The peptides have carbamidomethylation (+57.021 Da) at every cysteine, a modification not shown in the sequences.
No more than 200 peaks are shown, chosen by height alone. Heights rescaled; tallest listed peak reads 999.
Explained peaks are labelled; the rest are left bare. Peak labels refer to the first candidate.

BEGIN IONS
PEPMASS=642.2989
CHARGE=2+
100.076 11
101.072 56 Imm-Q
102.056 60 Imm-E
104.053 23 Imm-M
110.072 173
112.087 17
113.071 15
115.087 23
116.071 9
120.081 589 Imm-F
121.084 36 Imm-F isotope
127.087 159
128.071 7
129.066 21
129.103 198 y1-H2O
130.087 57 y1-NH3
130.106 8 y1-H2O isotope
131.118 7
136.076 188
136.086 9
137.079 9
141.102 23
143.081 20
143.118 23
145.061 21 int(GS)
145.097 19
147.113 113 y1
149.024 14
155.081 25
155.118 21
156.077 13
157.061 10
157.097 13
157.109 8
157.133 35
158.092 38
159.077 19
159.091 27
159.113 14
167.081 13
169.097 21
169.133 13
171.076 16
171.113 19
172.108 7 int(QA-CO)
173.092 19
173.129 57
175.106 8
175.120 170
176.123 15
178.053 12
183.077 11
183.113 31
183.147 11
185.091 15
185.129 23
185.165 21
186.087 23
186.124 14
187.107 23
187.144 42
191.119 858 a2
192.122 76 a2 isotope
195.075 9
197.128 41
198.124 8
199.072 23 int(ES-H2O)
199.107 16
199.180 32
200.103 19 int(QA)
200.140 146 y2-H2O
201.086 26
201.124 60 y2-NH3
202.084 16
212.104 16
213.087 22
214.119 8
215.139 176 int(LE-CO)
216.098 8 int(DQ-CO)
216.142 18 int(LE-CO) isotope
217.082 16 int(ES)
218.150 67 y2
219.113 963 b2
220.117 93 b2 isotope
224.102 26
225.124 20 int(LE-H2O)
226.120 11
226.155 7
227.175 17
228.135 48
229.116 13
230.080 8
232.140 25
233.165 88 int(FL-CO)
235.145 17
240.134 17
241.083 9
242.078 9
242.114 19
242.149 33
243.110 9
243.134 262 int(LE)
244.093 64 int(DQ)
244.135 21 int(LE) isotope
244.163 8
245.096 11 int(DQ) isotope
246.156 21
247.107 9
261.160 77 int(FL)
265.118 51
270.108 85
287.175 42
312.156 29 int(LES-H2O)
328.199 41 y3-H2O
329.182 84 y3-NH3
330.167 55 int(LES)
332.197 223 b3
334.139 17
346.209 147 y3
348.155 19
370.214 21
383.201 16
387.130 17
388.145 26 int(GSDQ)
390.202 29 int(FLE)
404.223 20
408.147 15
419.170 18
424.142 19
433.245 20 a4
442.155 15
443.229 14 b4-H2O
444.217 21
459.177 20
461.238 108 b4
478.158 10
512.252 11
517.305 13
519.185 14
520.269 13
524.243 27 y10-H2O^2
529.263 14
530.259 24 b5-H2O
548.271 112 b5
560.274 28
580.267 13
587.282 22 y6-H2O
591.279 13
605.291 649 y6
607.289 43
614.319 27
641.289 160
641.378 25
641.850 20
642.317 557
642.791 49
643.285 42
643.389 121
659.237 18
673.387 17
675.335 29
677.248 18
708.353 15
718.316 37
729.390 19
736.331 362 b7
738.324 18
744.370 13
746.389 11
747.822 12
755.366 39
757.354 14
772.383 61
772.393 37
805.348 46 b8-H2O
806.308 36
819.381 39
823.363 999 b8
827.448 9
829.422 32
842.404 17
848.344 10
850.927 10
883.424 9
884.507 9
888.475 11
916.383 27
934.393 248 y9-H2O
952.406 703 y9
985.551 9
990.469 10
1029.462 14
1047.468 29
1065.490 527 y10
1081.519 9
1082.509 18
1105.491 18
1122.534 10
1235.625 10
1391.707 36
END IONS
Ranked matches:
1. AFLESMGSDQAK [confident, 99%]
Modified residues: none; Elemental formula: C54H86N14O20S; Theoretical neutral mass: 1282.5864 Da; Protein match: Chaperone protein HtpG (htpG, A0AB37VPK7); Position in protein: 104-115; Measured neutral mass: 1282.583 Da; Order taken from the database: A1-F2

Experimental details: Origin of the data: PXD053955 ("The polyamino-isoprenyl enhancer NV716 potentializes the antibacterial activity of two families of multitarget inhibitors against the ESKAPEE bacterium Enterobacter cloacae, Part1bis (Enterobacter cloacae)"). organism=Enterobacter cloacae. Proteins were subjected to digestion with trypsin. Instrument used: Q Exactive Plus. Multiply charged fragments may be listed at their singly charged m/z, since the data were charge-deconvoluted.